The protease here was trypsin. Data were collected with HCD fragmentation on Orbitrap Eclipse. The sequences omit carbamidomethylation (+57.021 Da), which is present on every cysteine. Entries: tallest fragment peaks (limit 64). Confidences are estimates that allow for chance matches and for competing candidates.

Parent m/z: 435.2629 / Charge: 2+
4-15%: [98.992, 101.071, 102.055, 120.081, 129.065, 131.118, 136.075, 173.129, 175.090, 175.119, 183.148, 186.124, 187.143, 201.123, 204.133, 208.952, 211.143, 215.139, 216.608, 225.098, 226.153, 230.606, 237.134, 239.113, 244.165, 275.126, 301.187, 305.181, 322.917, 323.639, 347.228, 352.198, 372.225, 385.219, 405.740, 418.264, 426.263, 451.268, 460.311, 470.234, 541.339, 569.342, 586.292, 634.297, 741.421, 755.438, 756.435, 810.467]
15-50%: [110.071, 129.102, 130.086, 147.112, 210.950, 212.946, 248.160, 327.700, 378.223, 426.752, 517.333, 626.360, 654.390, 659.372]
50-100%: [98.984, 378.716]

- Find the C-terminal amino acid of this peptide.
  Lysine, symbol K.

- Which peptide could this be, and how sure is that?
  RVELAGPK
P(correct): 0.90

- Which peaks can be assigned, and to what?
  immonium E 102.06 | y1-H2O 129.10 | y1-NH3 130.09 | y1 147.11 | y2-H2O 226.15 | y2 244.17 | y3 301.19 | y4 372.23 | b3 385.22 | parent-H2O²⁺ 426.26 | parent-NH3²⁺ 426.75 | b5 569.34 | b6 626.36
Probably co-isolated: LTHVLTGK (2+), giving y2 204.13 | b2 215.14 | y3 305.18 | b3 352.20 | y4 418.26 | b4 451.27 | y5 517.33 | y6 654.39 | y7 755.44